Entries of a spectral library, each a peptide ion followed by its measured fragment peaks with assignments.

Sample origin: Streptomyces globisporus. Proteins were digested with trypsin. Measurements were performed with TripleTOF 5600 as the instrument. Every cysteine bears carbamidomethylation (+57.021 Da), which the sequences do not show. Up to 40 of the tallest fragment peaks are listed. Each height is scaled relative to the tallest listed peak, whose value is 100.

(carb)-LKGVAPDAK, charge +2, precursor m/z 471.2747
Mz=84.0780 y=13
Mz=129.1050 y=100
Mz=157.0990 y=7 label=b(1)
Mz=210.0190 y=9
Mz=210.0280 y=17
Mz=210.0380 y=7
Mz=213.0880 y=11
Mz=218.1460 y=38
Mz=218.1530 y=47 label=y(2)
Mz=242.1750 y=9
Mz=242.1880 y=20
Mz=242.1970 y=14
Mz=293.2120 y=7
Mz=351.0420 y=9
Mz=356.2320 y=7 label=internal KGVA
Mz=356.2430 y=7
Mz=393.2250 y=10 label=y(8)²⁺
Mz=393.2350 y=9
Mz=393.2440 y=17
Mz=430.2310 y=21 label=y(4)
Mz=430.2410 y=8
Mz=435.3190 y=12
Mz=449.3090 y=8
Mz=449.7620 y=36
Mz=449.7750 y=71
Mz=449.7880 y=57
Mz=449.8030 y=12
Mz=501.2560 y=16
Mz=501.2780 y=10
Mz=501.2970 y=8
Mz=511.2640 y=8
Mz=568.2970 y=10
Mz=657.3480 y=85
Mz=657.3650 y=94 label=y(7)
Mz=657.3870 y=51
Mz=724.3980 y=19 label=b(7)
Mz=785.4320 y=7
Mz=785.4540 y=18 label=y(8)
Mz=785.4780 y=9
Mz=879.4500 y=9
Reliability: 85%

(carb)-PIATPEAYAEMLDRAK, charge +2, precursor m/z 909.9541
Mz=113.0710 y=15 label=a(1)
Mz=141.0650 y=48 label=b(1)
Mz=173.0920 y=4 label=internal AT
Mz=183.1470 y=5
Mz=199.1090 y=5 label=internal TP
Mz=226.1550 y=28 label=a(2)
Mz=227.1050 y=6
Mz=254.1520 y=68 label=b(2)
Mz=298.1380 y=9 label=internal PEA
Mz=325.1870 y=51 label=b(3)
Mz=374.2460 y=9 label=y(3)
Mz=374.2580 y=10
Mz=426.2220 y=6
Mz=426.2410 y=12 label=b(4)
Mz=697.3400 y=11 label=y(12)²⁺
Mz=697.3580 y=11
Mz=733.4020 y=7 label=y(6)
Mz=747.8690 y=5 label=y(13)²⁺
Mz=879.4450 y=4
Mz=888.4570 y=9
Mz=888.4850 y=4
Mz=933.4710 y=10 label=y(8)
Mz=933.5120 y=7
Mz=1096.5310 y=10 label=y(9)
Mz=1096.5610 y=11
Mz=1167.5840 y=15 label=y(10)
Mz=1265.5530 y=6
Mz=1265.5760 y=5
Mz=1265.6100 y=7
Mz=1296.5980 y=4
Mz=1296.6290 y=9 label=y(11)
Mz=1375.6500 y=8 label=y(12)-H2O
Mz=1375.6920 y=6
Mz=1393.5800 y=5
Mz=1393.6860 y=100 label=y(12)
Mz=1450.7061 y=4
Mz=1494.7130 y=14 label=y(13)
Mz=1494.7430 y=13
Mz=1494.7780 y=9
Mz=1494.8160 y=4
Reliability: 85%